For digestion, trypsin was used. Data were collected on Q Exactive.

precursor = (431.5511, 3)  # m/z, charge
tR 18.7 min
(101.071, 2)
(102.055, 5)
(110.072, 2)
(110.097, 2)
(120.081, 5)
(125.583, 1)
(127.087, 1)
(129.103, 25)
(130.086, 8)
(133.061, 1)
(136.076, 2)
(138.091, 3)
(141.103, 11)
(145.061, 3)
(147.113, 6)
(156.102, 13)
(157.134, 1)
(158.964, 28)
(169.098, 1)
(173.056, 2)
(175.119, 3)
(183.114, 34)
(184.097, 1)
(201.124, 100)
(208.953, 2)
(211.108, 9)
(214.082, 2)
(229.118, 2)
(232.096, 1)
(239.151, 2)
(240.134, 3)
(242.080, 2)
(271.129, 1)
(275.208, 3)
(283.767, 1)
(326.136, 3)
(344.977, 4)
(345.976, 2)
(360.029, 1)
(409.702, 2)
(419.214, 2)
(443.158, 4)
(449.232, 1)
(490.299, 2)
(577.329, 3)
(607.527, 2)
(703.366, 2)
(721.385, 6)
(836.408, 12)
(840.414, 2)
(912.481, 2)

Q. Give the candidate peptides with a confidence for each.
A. DIEVDGSSSQKK
P(correct): 99%
Also possible: nothing close

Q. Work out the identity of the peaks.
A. 201.124 [a2]; 129.103 [y1-H2O]; 836.408 [y8]; 211.108 [b2-H2O]; 130.086 [y1-NH3]; 147.113 [y1]; 721.385 [y7]; 102.055 [imm. E]; 145.061 [int. GS]; 275.208 [y2]; 577.329 [y5]; 490.299 [y4]; 229.118 [b2]; 101.071 [imm. Q]; 409.702 [y8-H2O++]; 173.056 [int. DG]

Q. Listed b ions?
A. b2.

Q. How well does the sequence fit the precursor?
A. The theoretical value, m/z 431.5491, yields a relative error of +4.6 ppm.

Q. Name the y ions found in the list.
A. y1, y2, y4, y5, y7 and y8.

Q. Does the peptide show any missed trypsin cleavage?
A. Yes: after K11 (1 in all).